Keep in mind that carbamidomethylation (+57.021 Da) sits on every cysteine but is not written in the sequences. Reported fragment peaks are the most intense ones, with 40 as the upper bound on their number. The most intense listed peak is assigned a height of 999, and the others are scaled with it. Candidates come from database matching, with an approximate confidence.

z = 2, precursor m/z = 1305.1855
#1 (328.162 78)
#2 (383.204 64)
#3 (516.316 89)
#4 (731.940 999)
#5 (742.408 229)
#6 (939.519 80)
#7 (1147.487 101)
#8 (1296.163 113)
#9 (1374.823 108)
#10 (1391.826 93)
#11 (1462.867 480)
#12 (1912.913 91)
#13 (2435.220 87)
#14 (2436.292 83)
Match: AANAMLEETTDAPILIGRPEVIER
Probability correct: 0.90
Mods: none
Theoretical neutral mass: 2608.3531 Da
Error: +1.3 ppm
Share of listed intensity explained: 91%
Cleavages seen: 6 of 23
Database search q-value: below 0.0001
Protein match: Malate dehydrogenase (Oxaloacetate-decarboxylating) (NADP(+))., Phosphate acetyltransferase (Pden_2224, A1B472)
Protein's organism: Paracoccus denitrificans
Fragment annotation:
516.316	y_4
742.408	y_6 +PE
1391.826	y_12
1462.867	y_13 +A
731.940	y_13²⁺
328.162	b_4
1147.487	b_11
2435.220	b_23
1374.823	y_12-NH3
1296.163	parent-H2O²⁺
383.204	int RPE

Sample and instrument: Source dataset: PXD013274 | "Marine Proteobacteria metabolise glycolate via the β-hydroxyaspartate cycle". Organism: Paracoccus denitrificans PD1222. Sample conditions: strain: PD1222; material: cells; time: mid-exponential phase; extract: SDS lysate, tryptic peptides (SP3). The digest was prepared with trypsin. These spectra were measured on Q Exactive.